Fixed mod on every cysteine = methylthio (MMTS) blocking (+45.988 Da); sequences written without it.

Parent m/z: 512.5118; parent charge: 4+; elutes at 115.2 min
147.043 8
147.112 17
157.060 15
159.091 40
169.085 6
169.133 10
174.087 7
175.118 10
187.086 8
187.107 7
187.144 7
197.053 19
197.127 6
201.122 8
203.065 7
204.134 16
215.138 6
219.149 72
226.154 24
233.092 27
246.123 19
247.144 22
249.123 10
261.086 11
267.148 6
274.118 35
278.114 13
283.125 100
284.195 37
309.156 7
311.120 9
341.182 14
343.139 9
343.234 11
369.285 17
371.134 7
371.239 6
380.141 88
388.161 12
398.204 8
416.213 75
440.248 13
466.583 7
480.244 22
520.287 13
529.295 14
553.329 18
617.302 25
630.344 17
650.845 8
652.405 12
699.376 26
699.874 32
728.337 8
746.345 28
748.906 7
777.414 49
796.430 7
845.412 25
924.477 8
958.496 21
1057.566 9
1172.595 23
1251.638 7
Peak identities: 147.112 = y1+ +K; 480.244 = y4+ +GFE; 617.302 = y5+ +H; 309.156 = y5++; 746.345 = y6+ +E; 845.412 = y7+ +V; 958.496 = y8+ +L; 1057.566 = y9+ +V; 1172.595 = y10+ +D; 650.845 = y11++ +K; 699.376 = y12++ +P; 466.583 = y12+++; 748.906 = y13++ +V; 278.114 = b2+ +YN; 728.337 = y6-H2O+; 520.287 = y9-H2O++; 261.086 = b2-NH3+; 341.182 = int(PKD); 388.161 = int(NSW); 440.248 = int(VPKD); 553.329 = int(PKDVL); 652.405 = int(PKDVLV); 159.091 = Imm-W; 699.874 = y12++ isotope
Likeliest peptide: YNSWVPKDVLVEHGFEK
Confidence: high
Molecular formula: C96H139N23O27 | Precursor mass error: -1.5 ppm | Explained intensity: 33% | Backbone bonds with an ion: 12 of 16 | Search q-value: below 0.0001 | From protein: [NU+] prion formation protein 1 (NEW1, Q08972) | Protein's organism: Saccharomyces cerevisiae | Precursor neutral mass: 2046.018 Da

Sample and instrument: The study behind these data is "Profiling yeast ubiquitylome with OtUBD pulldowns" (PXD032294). The sample originates from Saccharomyces cerevisiae. Recorded for this sample: material: whole cell lysate, affinity pulldown eluate; medium: YPD; time: mid-exponential phase. Peptides were generated by digestion with trypsin. Measurements were performed with Q Exactive as the instrument.